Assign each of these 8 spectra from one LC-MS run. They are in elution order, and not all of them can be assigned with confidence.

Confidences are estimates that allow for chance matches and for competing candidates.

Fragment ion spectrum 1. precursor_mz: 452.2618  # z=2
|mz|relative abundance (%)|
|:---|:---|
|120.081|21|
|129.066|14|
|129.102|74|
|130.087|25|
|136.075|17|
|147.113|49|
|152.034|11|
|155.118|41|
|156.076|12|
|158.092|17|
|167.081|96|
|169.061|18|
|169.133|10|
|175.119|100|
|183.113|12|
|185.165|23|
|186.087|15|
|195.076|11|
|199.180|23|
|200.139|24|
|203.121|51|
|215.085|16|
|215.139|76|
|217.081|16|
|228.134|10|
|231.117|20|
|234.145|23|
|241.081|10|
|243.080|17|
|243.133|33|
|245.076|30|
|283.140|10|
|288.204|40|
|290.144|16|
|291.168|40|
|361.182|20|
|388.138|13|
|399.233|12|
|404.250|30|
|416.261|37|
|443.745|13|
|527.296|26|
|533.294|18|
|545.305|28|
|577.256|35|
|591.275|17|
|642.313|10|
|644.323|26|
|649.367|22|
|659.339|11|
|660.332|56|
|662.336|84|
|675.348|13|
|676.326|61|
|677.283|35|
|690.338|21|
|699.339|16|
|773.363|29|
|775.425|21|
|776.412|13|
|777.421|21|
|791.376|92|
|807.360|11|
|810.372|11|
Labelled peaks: 147.113 = y1+ +K | 404.250 = y3+ +EK | 533.294 = y4+ +E | 662.336 = y5+ +E | 775.425 = y6+ +L | 129.102 = y1-H2O+ | 130.087 = y1-NH3+ | 644.323 = y5-H2O+ | 443.745 = precursor-NH3++
Likeliest peptide: KLEEEKK
Conf.: fairly confident, 85%
Bond coverage: 5 of 6

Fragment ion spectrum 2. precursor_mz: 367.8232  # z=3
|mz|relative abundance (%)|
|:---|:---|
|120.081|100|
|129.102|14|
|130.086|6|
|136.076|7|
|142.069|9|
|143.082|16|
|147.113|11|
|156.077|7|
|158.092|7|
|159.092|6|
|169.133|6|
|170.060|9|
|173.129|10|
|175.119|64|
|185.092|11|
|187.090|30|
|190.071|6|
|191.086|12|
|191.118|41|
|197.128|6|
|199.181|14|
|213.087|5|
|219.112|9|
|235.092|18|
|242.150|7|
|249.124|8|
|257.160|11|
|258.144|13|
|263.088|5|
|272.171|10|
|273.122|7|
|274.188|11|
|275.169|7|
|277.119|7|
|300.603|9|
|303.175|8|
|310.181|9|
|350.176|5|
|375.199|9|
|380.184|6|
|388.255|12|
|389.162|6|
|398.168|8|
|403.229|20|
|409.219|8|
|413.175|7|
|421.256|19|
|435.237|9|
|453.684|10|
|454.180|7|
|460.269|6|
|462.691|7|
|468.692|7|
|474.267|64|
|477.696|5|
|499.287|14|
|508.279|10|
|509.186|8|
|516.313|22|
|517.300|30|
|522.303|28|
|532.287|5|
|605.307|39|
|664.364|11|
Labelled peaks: 175.119 = y1+ +R | 375.199 = y3+ +AE | 474.267 = y4+ +V | 413.175 = y7++ +SPE(ca) | 477.696 = y8++ +E | 277.119 = b2+ +FE | 158.092 = y1-NH3+ | 468.692 = y8-H2O++ | 249.124 = a2+ | 120.081 = F immonium
Likeliest peptide: FESPEVAER plus a calcium ion in place of two protons (+37.947 Da), site not determined
Conf.: fairly confident, 90%

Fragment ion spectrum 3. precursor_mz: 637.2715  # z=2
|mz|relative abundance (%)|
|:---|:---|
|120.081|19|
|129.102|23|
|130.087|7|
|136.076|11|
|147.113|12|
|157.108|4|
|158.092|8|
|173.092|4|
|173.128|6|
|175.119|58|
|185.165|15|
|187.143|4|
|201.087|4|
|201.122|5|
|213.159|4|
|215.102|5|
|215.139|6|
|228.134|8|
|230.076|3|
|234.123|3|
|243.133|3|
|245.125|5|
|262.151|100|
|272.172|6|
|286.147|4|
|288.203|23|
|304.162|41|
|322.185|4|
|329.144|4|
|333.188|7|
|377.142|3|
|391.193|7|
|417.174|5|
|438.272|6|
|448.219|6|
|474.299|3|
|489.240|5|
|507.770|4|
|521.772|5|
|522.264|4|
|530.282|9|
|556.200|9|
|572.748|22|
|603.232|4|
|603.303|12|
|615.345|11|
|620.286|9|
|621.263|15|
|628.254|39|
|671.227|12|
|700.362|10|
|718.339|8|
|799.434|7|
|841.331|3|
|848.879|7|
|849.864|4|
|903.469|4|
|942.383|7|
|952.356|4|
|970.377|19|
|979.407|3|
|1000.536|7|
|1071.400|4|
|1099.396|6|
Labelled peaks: 175.119 = y1+ +R | 304.162 = y2+ +E | 718.339 = y6+ | 572.748 = y10++ | 201.087 = b2+ +EA | 556.200 = b5+ +AFD(na) | 671.227 = b6+ +D | 841.331 = b8+ +AV | 970.377 = b9+ +E | 157.108 = y1-H2O+ | 158.092 = y1-NH3+ | 286.147 = y2-H2O+ | 173.092 = a2+ | 942.383 = a9+ | 120.081 = F immonium
Likeliest peptide: EAAFDDAVEER and a sodium ion in place of a proton (+21.982 Da), position not fixed by the fragments
Conf.: fairly confident, 90%

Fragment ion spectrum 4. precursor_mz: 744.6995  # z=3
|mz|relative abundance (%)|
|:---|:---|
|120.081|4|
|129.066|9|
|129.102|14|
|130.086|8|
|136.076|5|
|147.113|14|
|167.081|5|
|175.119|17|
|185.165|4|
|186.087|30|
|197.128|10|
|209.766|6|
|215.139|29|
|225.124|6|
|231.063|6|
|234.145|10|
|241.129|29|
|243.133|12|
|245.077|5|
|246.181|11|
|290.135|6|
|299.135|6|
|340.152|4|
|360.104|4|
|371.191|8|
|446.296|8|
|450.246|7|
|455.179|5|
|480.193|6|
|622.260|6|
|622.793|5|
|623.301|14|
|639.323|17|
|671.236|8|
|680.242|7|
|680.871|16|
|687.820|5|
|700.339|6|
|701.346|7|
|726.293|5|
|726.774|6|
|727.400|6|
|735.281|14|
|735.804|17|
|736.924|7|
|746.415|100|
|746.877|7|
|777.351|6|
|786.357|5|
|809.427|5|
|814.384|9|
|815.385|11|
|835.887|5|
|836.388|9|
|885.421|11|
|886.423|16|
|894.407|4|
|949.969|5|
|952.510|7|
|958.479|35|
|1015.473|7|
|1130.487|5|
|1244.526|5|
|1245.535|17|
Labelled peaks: 147.113 = y1+ +K | 246.181 = y2+ +V | 446.296 = y4+ +TV | 958.479 = y17++ | 129.066 = b2+ +GA | 186.087 = b3+ +G | 836.388 = b16++ | 129.102 = y1-H2O+ | 130.086 = y1-NH3+ | 215.139 = y4-NH3++ | 949.969 = y17-NH3++ | 299.135 = internal-P(ox)GQ
Likeliest peptide: GAGMP(ox)GQHGQITQQELDTVVK + a sodium ion in place of a proton (+21.982 Da) (site open)
Conf.: tentative, 40%

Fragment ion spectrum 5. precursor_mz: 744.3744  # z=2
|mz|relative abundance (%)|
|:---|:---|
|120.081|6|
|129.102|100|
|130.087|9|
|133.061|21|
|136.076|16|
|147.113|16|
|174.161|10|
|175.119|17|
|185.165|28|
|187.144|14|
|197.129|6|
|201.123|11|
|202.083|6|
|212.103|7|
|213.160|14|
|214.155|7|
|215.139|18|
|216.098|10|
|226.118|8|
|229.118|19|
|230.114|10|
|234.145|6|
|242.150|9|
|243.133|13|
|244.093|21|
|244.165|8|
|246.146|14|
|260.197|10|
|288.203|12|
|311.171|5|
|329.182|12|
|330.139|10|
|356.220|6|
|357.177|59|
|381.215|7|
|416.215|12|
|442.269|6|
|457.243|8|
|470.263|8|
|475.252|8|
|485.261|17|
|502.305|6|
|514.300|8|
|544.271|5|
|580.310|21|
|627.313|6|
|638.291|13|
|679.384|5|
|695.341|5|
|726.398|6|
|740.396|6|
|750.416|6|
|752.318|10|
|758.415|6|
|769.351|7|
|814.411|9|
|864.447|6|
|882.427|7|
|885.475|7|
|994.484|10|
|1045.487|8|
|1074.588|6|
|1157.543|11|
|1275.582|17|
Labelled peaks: 147.113 = y1+ +K | 769.351 = y7+ | 882.427 = y8+ +L | 1045.487 = y9+ +Y | 1275.582 = y11+ +TE | 638.291 = y11++ | 213.160 = b2+ +VI | 129.102 = y1-H2O+ | 130.087 = y1-NH3+ | 201.123 = y2-NH3+ | 752.318 = y7-NH3+ | 185.165 = a2+ | 136.076 = Y immonium
Likeliest peptide: VITEYLNAQESAK and a sodium ion in place of a proton (+21.982 Da), position not fixed by the fragments
Conf.: tentative, 40%

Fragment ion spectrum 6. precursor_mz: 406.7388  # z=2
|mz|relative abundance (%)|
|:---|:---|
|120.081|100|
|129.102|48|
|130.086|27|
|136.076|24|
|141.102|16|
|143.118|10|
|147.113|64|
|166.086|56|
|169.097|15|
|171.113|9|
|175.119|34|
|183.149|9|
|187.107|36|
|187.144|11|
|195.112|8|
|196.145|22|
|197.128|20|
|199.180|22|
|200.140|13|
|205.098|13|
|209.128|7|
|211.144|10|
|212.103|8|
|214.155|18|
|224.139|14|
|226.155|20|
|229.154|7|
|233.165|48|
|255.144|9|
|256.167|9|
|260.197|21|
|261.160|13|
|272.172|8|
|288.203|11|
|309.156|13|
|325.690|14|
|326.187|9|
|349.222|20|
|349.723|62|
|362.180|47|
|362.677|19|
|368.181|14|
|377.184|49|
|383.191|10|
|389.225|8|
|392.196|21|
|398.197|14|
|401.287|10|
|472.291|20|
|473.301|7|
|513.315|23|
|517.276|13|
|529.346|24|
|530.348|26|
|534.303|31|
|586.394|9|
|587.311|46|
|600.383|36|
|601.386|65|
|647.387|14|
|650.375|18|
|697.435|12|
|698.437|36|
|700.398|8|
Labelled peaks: -
Likeliest peptide: unknown

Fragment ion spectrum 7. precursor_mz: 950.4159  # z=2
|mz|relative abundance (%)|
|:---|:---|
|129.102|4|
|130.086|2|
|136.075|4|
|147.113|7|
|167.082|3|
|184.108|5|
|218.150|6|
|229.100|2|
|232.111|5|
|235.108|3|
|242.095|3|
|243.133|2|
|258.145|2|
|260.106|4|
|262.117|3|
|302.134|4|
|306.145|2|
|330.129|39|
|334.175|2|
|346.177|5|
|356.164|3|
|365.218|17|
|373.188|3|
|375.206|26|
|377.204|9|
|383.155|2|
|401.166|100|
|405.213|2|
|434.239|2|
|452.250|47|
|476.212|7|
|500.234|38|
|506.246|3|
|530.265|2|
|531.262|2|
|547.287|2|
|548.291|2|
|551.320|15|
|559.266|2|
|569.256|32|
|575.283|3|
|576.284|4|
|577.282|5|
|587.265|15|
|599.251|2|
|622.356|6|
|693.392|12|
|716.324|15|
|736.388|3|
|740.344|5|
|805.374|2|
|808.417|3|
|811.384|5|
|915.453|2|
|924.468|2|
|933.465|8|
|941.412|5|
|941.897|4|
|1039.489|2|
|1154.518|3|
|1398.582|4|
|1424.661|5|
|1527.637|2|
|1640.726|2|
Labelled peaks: 147.113 = y1+ +K | 377.204 = y3+ +TE | 506.246 = y4+ +E | 577.282 = y5+ +A | 740.344 = y6+ +Y | 811.384 = y7+ +A | 924.468 = y8+ +L | 1039.489 = y9+ +D | 1154.518 = y10+ +D | 1398.582 = y12+ +DE | 1527.637 = y13+ +E | 1640.726 = y14+ +L | 260.106 = b2+ +QM | 373.188 = b3+ +L | 129.102 = y1-H2O+ | 130.086 = y1-NH3+ | 258.145 = y2-H2O+ | 559.266 = y5-H2O+ | 569.256 = y10-NH3++ | 242.095 = b2-H2O+ | 356.164 = b3-NH3+ | 599.251 = b5-H2O+ | 232.111 = a2+ | 941.412 = precursor-H2O++ | 941.897 = precursor-NH3++ | 302.134 = internal-AET | 306.145 = internal-AYA | 136.075 = Y immonium
Likeliest peptide: QMLEDEDDLAYAETEK
Conf.: confident, 99%
Bond coverage: 12 of 15

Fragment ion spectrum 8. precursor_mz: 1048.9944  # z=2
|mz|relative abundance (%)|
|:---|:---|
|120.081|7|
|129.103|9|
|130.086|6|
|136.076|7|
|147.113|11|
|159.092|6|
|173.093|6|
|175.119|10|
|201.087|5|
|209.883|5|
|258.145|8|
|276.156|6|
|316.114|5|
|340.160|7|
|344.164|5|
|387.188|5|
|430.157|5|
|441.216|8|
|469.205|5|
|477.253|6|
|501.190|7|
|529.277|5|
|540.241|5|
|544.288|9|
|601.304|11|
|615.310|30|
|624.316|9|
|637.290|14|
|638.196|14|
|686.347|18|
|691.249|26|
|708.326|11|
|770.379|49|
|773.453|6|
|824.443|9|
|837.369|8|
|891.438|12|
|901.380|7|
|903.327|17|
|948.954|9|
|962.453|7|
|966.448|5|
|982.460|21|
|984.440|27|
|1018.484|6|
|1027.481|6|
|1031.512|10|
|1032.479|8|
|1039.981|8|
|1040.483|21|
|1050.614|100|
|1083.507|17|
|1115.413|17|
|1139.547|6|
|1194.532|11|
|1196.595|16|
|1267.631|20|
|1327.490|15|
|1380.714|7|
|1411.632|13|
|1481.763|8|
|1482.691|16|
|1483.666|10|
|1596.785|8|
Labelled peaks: 147.113 = y1+ +K | 276.156 = y2+ +E | 615.310 = y5+ +PNQ | 686.347 = y6+ +A | 837.369 = y7+ +E(na) | 984.440 = y8+ +F | 1083.507 = y9+ +V | 1196.595 = y10+ +L | 1267.631 = y11+ +A | 1380.714 = y12+ +L | 1481.763 = y13+ +T | 1596.785 = y14+ +D | 891.438 = y16++ +NA | 948.954 = y17++ +D | 201.087 = b2+ +AE | 316.114 = b3+ +D | 430.157 = b4+ +N | 501.190 = b5+ +A | 1411.632 = b13+ | 129.103 = y1-H2O+ | 130.086 = y1-NH3+ | 258.145 = y2-H2O+ | 387.188 = y3-NH3+ | 173.093 = a2+ | 1039.981 = precursor-H2O++ | 1040.483 = precursor-NH3++ | 340.160 = internal-PNQ | 469.205 = internal-VFE(na)A | 120.081 = F immonium
Likeliest peptide: AEDNADTLALVFEAPNQEK + a sodium ion in place of a proton (+21.982 Da) (site open)
Conf.: fairly confident, 90%

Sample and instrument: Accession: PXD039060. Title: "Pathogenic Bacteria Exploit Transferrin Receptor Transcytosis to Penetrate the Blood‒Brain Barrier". The biological source of the sample is Homo sapiens. The sample: strain: HBMEC (human brain microvascular endothelial cells). Proteolysis: trypsin. MS instrument: Q Exactive HF | fragmentation: HCD.